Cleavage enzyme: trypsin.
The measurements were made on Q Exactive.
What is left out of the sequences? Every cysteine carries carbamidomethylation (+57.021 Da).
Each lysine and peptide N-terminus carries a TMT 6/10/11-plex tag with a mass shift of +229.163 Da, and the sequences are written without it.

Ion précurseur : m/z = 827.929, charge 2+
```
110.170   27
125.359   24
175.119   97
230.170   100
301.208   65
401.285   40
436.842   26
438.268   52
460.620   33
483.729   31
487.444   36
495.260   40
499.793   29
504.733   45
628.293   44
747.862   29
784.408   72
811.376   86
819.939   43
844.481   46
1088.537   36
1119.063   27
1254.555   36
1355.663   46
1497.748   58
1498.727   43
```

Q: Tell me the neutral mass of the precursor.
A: Applying (m/z − 1.00728) × 2 yields 1653.843 Da.

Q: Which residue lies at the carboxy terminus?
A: R, that is, arginine.

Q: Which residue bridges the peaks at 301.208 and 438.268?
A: The gap comes to 137.060. The residue that fits is histidine (H), residue mass 137.059.

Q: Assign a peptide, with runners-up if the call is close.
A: AHEEDNTVELLR (prob. 99%)

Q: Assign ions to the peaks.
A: y1 (175.119), y3 (401.285), y7 (844.481), y9 (1088.537), b1 (301.208), b2 (438.268), b5 (811.376), b9 (1254.555), b7-H2O(2+) (504.733), intact tag (230.170)

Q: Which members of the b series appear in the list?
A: b1, b2, b5 and b9.

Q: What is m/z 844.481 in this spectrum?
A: The m/z 844.481 peak is y7, meaning the last 7 residues (NTVELLR), charge 1+.